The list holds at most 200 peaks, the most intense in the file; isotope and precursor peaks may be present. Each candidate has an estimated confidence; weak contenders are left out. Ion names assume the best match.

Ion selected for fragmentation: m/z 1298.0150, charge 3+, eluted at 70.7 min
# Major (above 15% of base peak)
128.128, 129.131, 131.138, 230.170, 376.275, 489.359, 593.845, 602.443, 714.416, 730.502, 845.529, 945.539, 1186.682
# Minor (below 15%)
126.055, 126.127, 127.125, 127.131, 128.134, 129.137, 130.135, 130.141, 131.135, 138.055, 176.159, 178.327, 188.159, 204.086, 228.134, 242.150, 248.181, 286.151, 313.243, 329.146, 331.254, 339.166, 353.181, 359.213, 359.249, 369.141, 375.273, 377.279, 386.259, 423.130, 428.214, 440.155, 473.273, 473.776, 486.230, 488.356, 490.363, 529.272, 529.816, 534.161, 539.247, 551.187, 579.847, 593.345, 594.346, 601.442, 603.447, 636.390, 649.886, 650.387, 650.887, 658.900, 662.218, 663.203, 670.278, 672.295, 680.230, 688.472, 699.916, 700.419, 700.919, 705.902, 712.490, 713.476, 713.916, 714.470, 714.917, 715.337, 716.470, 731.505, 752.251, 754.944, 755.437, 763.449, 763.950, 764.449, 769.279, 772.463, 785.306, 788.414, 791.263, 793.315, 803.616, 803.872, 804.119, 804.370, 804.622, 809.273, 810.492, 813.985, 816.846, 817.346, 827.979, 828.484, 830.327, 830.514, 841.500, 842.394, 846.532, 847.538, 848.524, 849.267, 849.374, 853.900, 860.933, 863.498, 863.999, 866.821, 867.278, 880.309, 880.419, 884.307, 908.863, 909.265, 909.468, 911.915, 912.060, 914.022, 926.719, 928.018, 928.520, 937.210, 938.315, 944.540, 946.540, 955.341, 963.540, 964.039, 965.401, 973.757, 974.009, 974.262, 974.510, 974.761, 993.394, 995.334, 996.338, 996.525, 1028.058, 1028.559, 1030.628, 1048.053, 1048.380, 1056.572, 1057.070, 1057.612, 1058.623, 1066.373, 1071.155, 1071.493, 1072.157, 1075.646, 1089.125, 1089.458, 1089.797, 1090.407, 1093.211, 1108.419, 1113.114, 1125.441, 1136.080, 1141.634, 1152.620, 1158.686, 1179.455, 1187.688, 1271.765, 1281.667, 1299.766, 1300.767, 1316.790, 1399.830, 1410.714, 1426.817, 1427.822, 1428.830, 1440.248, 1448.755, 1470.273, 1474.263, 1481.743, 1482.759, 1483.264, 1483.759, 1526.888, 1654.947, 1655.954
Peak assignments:
376.28 → y1 +K[TMT6plex]
489.36 → y2 +I
602.44 → y3 +L
730.50 → y4 +Q
845.53 → y5 +D
996.53 → y6 +C[Trioxidation]
1152.62 → y7 +R
1281.67 → y8 +E
1410.71 → y9 +E
1481.74 → y10 +A
359.21 → b1 +[TMT6plex]-E
716.47 → b2 +K[TMT6plex]
830.51 → b3 +N
945.54 → b4 +D
473.27 → b4²⁺
1058.62 → b5 +L
529.82 → b5²⁺
1186.68 → b6 +Q
593.85 → b6²⁺
1299.77 → b7 +L
650.39 → b7²⁺
1427.82 → b8 +Q
714.42 → b8²⁺
1526.89 → b9 +V
763.95 → b9²⁺
1654.95 → b10 +Q
827.98 → b10²⁺
863.50 → b11²⁺ +A
928.02 → b12²⁺ +E
963.54 → b13²⁺ +A
1028.06 → b14²⁺ +E
1056.57 → b15²⁺ +G
1113.11 → b16²⁺ +L
1448.76 → b22²⁺
359.25 → y1-NH3
712.49 → y4-H2O
713.48 → y4-NH3
705.90 → b8-NH3²⁺
754.94 → b9-H2O²⁺
755.44 → b9-NH3²⁺
1048.05 → b15-NH3²⁺
1440.25 → b22-NH3²⁺
688.47 → a2
1030.63 → a5
1158.69 → a6
1271.77 → a7
1399.83 → a8
228.13 → int. QV
242.15 → int. LQ
286.15 → int. ER
329.15 → int. QAE
423.13 → int. RC[Trioxidation]D
428.21 → int. VQAE
486.23 → int. AEER
551.19 → int. RC[Trioxidation]DQ
700.42 → int. K[TMT6plex]NDL
230.17 → cleaved tag
126.13 → reporter ion
127.13 → reporter ion
127.13 → reporter ion
128.13 → reporter ion
128.13 → reporter ion
129.13 → reporter ion
129.14 → reporter ion
130.14 → reporter ion
130.14 → reporter ion
131.14 → reporter ion
131.14 → reporter ion
377.28 → y1 iso1
473.78 → b4²⁺ iso1
490.36 → y2 iso1
594.35 → b6²⁺ iso1
603.45 → y3 iso1
650.89 → b7²⁺ iso1
714.92 → b8²⁺ iso1
731.51 → y4 iso1
764.45 → b9²⁺ iso1
828.48 → b10²⁺ iso1
846.53 → y5 iso1
847.54 → y5 iso2
864.00 → b11²⁺ iso1
928.52 → b12²⁺ iso1
946.54 → b4 iso1
964.04 → b13²⁺ iso1
1028.56 → b14²⁺ iso1
1057.07 → b15²⁺ iso1
1187.69 → b6 iso1
1300.77 → b7 iso1
1428.83 → b8 iso1
1482.76 → y10 iso1
1483.76 → y10 iso2
1655.95 → b10 iso1
Putative peptide: [TMT6plex]-EK[TMT6plex]NDLQLQVQAEAEGLADAEERC[Trioxidation]DQLIK[TMT6plex] (fairly high)
Theoretical neutral mass: 3891.0140 Da
Precursor error: +2.4 ppm
Matched intensity: 77%
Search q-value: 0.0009
Organism: Mus musculus
Neutral mass: 3891.023 Da
Order not shown by the fragments: A17-D18

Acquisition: The sample derives from Mus musculus. The sample: strain: C57BL/6J; material: quadriceps muscle; extract: TiO2 phosphopeptide enrichment (acetyl-lysine flow-through); sex: male; mixed groups: young, aged, aged + Corylin, pooled reference. Enzyme: trypsin. Measurements were performed with Orbitrap Fusion Lumos as the instrument.